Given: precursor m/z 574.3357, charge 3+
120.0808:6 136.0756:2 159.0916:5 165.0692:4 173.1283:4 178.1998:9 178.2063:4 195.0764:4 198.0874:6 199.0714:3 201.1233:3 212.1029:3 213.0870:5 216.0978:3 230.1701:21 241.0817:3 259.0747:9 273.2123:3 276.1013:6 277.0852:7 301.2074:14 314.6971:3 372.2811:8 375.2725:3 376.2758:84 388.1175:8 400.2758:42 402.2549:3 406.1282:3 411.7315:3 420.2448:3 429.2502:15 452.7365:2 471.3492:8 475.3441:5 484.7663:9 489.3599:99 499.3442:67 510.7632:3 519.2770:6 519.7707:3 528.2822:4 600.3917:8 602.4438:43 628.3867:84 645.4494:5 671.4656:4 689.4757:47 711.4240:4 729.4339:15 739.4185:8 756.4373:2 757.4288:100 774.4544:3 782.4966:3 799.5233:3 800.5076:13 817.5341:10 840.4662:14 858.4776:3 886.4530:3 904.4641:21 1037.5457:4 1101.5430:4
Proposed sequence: (tmt)-AVVEEM(ox)QSLLK(tmt) (very strong, 99%)
PTMs: a TMT 6/10/11-plex tag on the N-terminus, oxidation on M6 and a TMT 6/10/11-plex tag on K11
Theoretical neutral mass: 1719.9847 Da
Intensity explained: 85%
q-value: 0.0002
Taxon: Mus musculus
Precursor neutral mass: 1719.985 Da
Order not fixed by the main ion series: none
Ion assignments: 757.4288 -> b5; 489.3599 -> y2; 628.3867 -> b4; 376.2758 -> y1; 499.3442 -> b3; 689.4757 -> y4; 602.4438 -> y3; 400.2758 -> b2; 230.1701 -> tag ion; 904.4641 -> b6; 729.4339 -> a5; 840.4662 -> b6-CH4SO; 301.2074 -> b1; 800.5076 -> y5-NH3; 817.5341 -> y5; 259.0747 -> internal EM(ox)-H2O; 600.3917 -> a4; 388.1175 -> internal EEM(ox)-H2O; 739.4185 -> b5-H2O; 372.2811 -> a2; 471.3492 -> a3; 277.0852 -> internal EM(ox); 276.1013 -> internal M(ox)Q; 198.0874 -> internal QS-H2O; 173.1283 -> internal SL-CO; 1101.5430 -> b8-H2O; 671.4656 -> y4-H2O; 273.2123 -> a1; 216.0978 -> internal QS; 886.4530 -> b6-H2O; 201.1233 -> internal SL; 799.5233 -> y5-H2O; 406.1282 -> internal EEM(ox)

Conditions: Organism: Mus musculus. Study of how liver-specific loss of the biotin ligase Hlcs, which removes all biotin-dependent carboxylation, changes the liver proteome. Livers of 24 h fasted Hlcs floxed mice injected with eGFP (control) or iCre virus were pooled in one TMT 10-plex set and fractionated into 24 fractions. Experimental condition: run type: fraction series; material: liver; genotype: Hlcs floxed; time: 24 h fasted; tmt mix: eGFP-injected control and iCre-injected Hlcs liver knockout; fraction: 2. Proteins were digested with trypsin. Setup: Orbitrap Fusion Lumos, HCD.